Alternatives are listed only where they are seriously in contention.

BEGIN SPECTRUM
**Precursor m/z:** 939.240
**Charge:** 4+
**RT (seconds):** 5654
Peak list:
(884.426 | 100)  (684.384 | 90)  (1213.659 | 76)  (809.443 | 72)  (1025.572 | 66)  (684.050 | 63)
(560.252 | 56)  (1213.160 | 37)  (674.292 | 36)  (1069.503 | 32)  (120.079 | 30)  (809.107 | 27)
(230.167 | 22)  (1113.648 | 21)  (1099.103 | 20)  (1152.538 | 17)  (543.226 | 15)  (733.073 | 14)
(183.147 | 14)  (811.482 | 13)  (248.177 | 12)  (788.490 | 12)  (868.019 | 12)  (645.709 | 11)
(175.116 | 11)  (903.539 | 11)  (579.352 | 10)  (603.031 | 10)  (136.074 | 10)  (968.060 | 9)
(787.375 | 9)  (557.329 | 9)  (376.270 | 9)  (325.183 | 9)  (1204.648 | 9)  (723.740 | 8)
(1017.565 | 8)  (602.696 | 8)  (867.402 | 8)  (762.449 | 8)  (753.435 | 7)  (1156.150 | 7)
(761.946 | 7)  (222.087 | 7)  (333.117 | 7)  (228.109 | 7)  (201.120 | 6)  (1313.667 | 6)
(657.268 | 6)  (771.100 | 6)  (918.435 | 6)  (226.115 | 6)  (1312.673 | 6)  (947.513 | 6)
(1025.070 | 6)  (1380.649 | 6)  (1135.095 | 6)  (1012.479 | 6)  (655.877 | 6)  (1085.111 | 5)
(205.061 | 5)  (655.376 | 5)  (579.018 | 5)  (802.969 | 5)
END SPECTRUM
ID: [TMT6plex]-GSGK[TMT6plex]PIDRGPVVLAEDFLDIM[Oxidation]GQPINPQC[Carbamidomethyl]R - almost certain
Elemental formula: C158[13C]8H271N43[15N]2O49S2
Theoretical neutral mass: 3752.9748 Da
Backbone bonds with an ion: 17 of 29
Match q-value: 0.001
Fragment annotation:
120.079	immonium F
175.116	y1
205.061	internal M[Oxidation]G
226.115	internal QP
230.167	whole tag
325.183	internal PIN
333.117	internal M[Oxidation]GQ
543.226	y4-NH3
557.329	b7++
560.252	y4
579.018	b13+++
579.352	b13+++ isotope
602.696	b14+++
603.031	b14+++ isotope
645.709	b15+++
655.376	b9-NH3++
655.877	b9-NH3++ isotope
657.268	y5-NH3
674.292	y5
684.050	b16+++
684.384	b16+++ isotope
733.073	b17+++
753.435	b11-NH3++
761.946	b11++
762.449	b11++ isotope
787.375	y6
788.490	b4
802.969	b12-NH3++
809.107	b19+++
809.443	b19+++ isotope
811.482	b12++
867.402	y7-NH3
868.019	b13++
884.426	y7
903.539	b14++
968.060	b15++
1012.479	y8
1025.572	b16++
1069.503	y9
1099.103	b17++
1113.648	b7
1152.538	y10-CH4SO
1204.648	b19-NH3++
1213.160	b19++
1213.659	b19++ isotope
1380.649	y12-CH4SO

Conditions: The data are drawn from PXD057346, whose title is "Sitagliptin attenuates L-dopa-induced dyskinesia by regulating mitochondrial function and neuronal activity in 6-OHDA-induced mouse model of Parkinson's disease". Species of origin: Mus musculus. Sample details: run type: fraction series; material: striatum; mixed conditions: vehicle + L-dopa and sitagliptin + L-dopa; fraction: fraction 07. Peptides were produced with trypsin as the protease. MS2 spectra: HCD, acquired on Orbitrap Exploris 240.